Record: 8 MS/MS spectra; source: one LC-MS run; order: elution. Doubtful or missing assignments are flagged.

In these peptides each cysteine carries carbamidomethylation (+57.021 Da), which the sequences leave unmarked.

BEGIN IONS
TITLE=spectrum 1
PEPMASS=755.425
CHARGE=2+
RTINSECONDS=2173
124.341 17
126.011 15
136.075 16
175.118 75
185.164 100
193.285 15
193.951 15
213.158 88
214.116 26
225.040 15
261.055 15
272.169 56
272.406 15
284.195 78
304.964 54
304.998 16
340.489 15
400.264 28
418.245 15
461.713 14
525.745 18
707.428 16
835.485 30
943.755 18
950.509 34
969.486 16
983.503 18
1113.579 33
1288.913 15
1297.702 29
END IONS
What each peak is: y1 +R (175.12), y2 +P (272.17), y3 +K (400.26), y6 +GHI (707.43), y7 +Q (835.49), y7^2+ (418.25), y8 +N[Deamidated] (950.51), y9 +Y (1113.58), y11 +AL (1297.70), b2 +LV (213.16), b3 +A (284.20), a2 (185.16), imm(Y) (136.08)
Hits:
1. LVALYN[Deamidated]QGHIKPR	99%
Theoretical neutral mass: 1508.8463 Da

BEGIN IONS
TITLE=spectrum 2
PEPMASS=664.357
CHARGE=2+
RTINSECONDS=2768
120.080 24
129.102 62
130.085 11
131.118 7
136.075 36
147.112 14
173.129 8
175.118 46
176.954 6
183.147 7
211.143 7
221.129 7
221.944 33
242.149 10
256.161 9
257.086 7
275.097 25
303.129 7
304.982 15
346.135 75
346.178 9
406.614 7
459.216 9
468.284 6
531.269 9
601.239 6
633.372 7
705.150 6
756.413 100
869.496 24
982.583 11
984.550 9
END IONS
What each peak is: y1 +R (175.12), y4 +PQM (531.27), y6 +PK (756.41), y7 +L (869.50), y8 +L (982.58), b3 +[Carbamyl]-SSG (275.10), b4 +A (346.14), b5 +L (459.22), b3-18 (257.09), internal-LP-28 (183.15), internal-LP (211.14), internal-GAL (242.15)
Hits:
1. [Carbamyl]-SSGALLPKPQMR	85%
2. anything else	15%
Theoretical neutral mass: 1326.7078 Da

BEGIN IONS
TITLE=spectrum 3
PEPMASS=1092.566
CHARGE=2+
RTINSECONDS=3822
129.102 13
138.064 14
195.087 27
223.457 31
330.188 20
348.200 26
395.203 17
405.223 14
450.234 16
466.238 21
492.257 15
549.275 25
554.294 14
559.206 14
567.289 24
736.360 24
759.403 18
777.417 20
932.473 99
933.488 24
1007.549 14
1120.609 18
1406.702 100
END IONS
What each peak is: y4 (450.23), y7 +GTQ (736.36), y9 +PV (932.47), y13 (1406.70), b3 +LPH (348.20), b4 +G (405.22), b8 (777.42), b11 +PVF (1120.61), y1-18 (129.10), b3-18 (330.19), b8-18 (759.40), internal-HG (195.09), internal-HGTV (395.20)
Hits:
1. LPHGTVATPVFMPVGTQATMK at M+1	90%
Theoretical neutral mass: 2182.1279 Da

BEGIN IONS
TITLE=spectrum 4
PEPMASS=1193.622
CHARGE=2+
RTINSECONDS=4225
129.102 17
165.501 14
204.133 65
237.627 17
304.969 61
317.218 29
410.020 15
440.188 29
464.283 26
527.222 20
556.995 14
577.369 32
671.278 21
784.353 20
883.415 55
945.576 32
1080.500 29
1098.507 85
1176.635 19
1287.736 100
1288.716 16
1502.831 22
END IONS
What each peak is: y2 +GK (204.13), y3 +L (317.22), y4 +F (464.28), y5 +L (577.37), y9 (945.58), y13 (1287.74), y15 +SQ (1502.83), b4 (440.19), b5 +S (527.22), b7 +SG (671.28), b8 +L (784.35), b9 +V (883.42), b11 +SQ (1098.51), y1-18 (129.10), b11-18 (1080.50)
Hits:
1. NTSHSSGLVSQPSGTPSAILFLGK at M+1	90%
Theoretical neutral mass: 2384.2336 Da

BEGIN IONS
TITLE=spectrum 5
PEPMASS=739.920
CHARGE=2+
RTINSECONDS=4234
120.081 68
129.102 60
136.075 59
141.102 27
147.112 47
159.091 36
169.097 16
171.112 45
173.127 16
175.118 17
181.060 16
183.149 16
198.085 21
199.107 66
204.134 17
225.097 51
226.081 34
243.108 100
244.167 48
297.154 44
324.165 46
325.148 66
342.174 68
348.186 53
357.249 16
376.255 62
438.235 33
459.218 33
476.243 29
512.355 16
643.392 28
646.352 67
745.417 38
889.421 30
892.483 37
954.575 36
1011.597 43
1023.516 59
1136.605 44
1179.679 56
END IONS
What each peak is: none
Hits: unassigned

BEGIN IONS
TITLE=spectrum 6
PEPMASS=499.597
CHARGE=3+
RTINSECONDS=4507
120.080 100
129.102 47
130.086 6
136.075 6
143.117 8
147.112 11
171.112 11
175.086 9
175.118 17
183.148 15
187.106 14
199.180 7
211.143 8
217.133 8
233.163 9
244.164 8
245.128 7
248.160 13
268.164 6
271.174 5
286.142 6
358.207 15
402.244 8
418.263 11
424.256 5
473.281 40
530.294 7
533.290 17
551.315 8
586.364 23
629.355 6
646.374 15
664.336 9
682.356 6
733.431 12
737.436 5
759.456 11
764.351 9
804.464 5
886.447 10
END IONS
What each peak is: y1 +R (175.12), y3 +NI (402.24), y4 +A (473.28), y5 +L (586.36), y6 +F (733.43), y7 +A (804.46), b7 (764.35), y2-17 (271.17), imm(F) (120.08)
Hits:
1. KTNN[Deamidated]FSAFLANIR	50%
2. KTN[Deamidated]NFSAFLANIR	45%

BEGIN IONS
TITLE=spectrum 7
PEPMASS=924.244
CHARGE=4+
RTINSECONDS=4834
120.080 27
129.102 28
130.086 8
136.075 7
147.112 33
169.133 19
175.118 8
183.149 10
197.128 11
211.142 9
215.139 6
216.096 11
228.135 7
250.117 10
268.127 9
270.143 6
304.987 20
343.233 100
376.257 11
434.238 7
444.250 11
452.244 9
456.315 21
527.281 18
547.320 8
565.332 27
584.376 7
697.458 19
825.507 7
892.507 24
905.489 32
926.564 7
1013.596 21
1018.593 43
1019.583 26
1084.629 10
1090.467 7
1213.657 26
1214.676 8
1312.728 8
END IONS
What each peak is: y1 +K (147.11), y3 +PV (343.23), y4 +I (456.32), y5 +Q (584.38), y6 +L (697.46), y7 +Q (825.51), y8 +T (926.56), y9 +S (1013.60), y10 +A (1084.63), y11 +E (1213.66), y12 +V (1312.73), b2 +LP (211.14), b6 (565.33), b11 (1018.59), y1-18 (129.10), y1-17 (130.09), b6-18 (547.32), a2 (183.15), internal-VP-28 (169.13), internal-VP (197.13), internal-TL (215.14), internal-SQ (216.10), internal-PAT (270.14), internal-PSTLQ (527.28), imm(F) (120.08)
Hits:
1. LPPASVPATALPSTLQFSQQSQMVEASTQLQIPVK at M+1	85%
2. anything else	15%
Theoretical neutral mass: 3691.9495 Da

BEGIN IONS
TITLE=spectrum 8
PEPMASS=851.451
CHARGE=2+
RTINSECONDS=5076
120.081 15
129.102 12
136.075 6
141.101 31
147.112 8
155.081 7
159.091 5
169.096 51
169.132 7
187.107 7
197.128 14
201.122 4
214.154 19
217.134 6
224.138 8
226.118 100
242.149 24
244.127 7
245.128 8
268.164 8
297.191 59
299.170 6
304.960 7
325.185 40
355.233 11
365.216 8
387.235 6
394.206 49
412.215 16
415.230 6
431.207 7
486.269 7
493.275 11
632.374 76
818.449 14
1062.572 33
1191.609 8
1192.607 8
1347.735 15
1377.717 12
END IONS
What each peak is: y1 +K (147.11), y3 +FA (365.22), y6 +PGL (632.37), y7 +W (818.45), y9 +PF (1062.57), y10 +E (1191.61), y12 +SV (1377.72), b2 +[Delta:H(2)C(2)]-AA (169.10), b3 +G (226.12), b4 +V (325.19), b5 +S (412.22), y1-18 (129.10), y2-17 (201.12), b5-18 (394.21), b6-18 (493.28), a2 (141.10), a4 (297.19), internal-PG (155.08), internal-VS (187.11), internal-PF-28 (217.13), internal-GVS (244.13), internal-PF (245.13), internal-PGL (268.16), internal-PGLF (415.23), internal-PFW (431.21), internal-PGLFA (486.27), imm(F) (120.08), imm(W) (159.09), y10 isotope (1192.61)
Hits:
1. [Delta:H(2)C(2)]-AAGVSVEPFWPGLFAK	90%
Theoretical neutral mass: 1700.8926 Da

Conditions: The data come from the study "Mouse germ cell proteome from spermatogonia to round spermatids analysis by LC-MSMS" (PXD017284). The sample originates from Mus musculus. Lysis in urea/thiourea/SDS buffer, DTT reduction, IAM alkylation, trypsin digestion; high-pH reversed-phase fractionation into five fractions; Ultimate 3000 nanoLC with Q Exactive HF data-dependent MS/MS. Recorded for this sample: material: male germ cells; fraction: fraction 5. Proteins were subjected to digestion with trypsin. How were the spectra acquired? On Q Exactive HF, using HCD.